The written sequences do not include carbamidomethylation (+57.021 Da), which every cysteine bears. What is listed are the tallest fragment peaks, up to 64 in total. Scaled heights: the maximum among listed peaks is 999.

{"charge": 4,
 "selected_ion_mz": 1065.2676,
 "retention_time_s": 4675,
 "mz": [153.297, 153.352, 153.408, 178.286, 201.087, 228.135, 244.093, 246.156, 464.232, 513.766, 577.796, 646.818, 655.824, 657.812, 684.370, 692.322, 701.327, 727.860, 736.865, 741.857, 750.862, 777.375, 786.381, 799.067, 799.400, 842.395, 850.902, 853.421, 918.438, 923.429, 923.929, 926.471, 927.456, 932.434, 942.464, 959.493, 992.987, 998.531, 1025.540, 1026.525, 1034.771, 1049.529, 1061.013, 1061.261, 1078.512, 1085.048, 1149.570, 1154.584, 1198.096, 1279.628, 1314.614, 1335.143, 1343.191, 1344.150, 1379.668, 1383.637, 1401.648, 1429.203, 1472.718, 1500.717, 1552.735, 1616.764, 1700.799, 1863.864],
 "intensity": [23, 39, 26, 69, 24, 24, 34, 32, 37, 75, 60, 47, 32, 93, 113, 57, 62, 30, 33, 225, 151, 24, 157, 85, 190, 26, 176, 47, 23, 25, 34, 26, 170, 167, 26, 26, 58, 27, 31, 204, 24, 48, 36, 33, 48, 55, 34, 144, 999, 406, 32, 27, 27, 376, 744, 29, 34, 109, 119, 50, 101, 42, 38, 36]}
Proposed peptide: RIEDGIN[Deamidated]QVQCSVAEYPEAITYLLEQYDRVEAEEAR
P(correct): 98%
Could also be: none found
Molecular formula: C183H285N49O66S
Explained intensity: 93%
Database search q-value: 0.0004
Protein's organism: Escherichia coli
Measured neutral mass: 4257.041 Da
Annotated peaks: AE internal at 201.09, QV internal at 228.14, N[Deamidated]Q internal at 244.09, y2 at 246.16, b8²⁺ at 464.23, b9²⁺ at 513.77, b10²⁺ at 577.80, b11²⁺ at 657.81, b6 at 684.37, b12-H2O²⁺ at 692.32, b12²⁺ at 701.33, b13-H2O²⁺ at 741.86, b13²⁺ at 750.86, b14-H2O²⁺ at 777.38, b14²⁺ at 786.38, y20³⁺ at 799.07, b7 at 799.40, b15-NH3²⁺ at 842.40, b15²⁺ at 850.90, y21³⁺ at 853.42, b16-H2O²⁺ at 923.43, b16-NH3²⁺ at 923.93, b8 at 927.46, b16²⁺ at 932.43, y15²⁺ at 942.46, y8 at 959.49, y16²⁺ at 992.99, a9 at 998.53, b9 at 1026.53, y17²⁺ at 1049.53, p-NH3⁴⁺ at 1061.01, p-NH3⁴⁺ isotope at 1061.26, y18²⁺ at 1085.05, y19²⁺ at 1149.57, b10 at 1154.58, y20²⁺ at 1198.10, y21²⁺ at 1279.63, b11 at 1314.61, y22-H2O²⁺ at 1335.14, y22²⁺ at 1344.15, y23²⁺ at 1379.67, b12-H2O at 1383.64, b12 at 1401.65, y24²⁺ at 1429.20, y25²⁺ at 1472.72, b13 at 1500.72, y26²⁺ at 1552.74, y27²⁺ at 1616.76, b15 at 1700.80, b16 at 1863.86

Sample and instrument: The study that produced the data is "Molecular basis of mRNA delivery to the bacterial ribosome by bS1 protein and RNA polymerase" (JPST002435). The sample was prepared from Escherichia coli. Sample details: fraction: peptide SEC fraction 5. The peptides come from proteins digested with trypsin. Precursors were fragmented using HCD; instrument: Orbitrap Fusion Lumos.